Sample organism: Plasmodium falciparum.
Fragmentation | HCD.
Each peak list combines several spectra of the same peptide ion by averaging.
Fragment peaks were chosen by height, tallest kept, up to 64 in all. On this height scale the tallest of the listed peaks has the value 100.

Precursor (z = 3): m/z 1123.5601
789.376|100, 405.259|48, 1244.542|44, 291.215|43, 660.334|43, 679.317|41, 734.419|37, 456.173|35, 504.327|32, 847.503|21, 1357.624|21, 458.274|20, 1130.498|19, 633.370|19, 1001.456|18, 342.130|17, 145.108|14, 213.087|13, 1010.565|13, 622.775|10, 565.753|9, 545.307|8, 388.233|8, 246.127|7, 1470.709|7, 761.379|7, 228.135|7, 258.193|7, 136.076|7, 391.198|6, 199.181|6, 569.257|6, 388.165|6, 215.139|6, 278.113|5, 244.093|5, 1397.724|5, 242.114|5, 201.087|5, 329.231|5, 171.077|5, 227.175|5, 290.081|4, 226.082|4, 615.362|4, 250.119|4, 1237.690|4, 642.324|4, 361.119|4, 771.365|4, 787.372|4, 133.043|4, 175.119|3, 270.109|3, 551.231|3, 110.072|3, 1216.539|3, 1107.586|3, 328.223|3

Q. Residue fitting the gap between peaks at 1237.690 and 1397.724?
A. Gap of 160.034 observed, consistent with residue mass 160.031 for cysteine (C) with carbamidomethylation.

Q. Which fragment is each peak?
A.
291.215: y1
405.259: y2
504.327: y3
633.370: y4
734.419: y5
847.503: y6
1010.565: y7
1237.690: y9
1397.724: y10
258.193: b1
329.231: b2
458.274: b3
545.307: b4
660.334: b5
789.376: b6
1001.456: b8
1130.498: b9
1244.542: b10
1357.624: b11
1470.709: b12
388.233: y2-NH3
615.362: y4-H2O
1107.586: y8-NH3
642.324: b5-H2O
771.365: b6-H2O
761.379: a6
1216.539: a10
199.181: IL-CO internal
201.087: AE internal
213.087: PD internal
215.139: IT internal
226.082: EN-H2O internal
227.175: IL internal
228.135: NI internal
244.093: EN internal
250.119: NY-CO internal
278.113: NY internal
290.081: EC[Carbamidomethyl] internal
328.223: LIT internal
342.130: DEP internal
361.119: AEC[Carbamidomethyl] internal
388.165: C[Carbamidomethyl]IN internal
391.198: INY internal
456.173: PDEN internal
551.231: C[Carbamidomethyl]INY internal
569.257: PDENI internal
133.043: Imm-C(cam)
136.076: Imm-Y
145.108: cleaved tag

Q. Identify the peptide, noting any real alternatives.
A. [iTRAQ4plex]-IAESDEPDENILITSAEC[Carbamidomethyl]INYLTEVNK[iTRAQ4plex] - 99%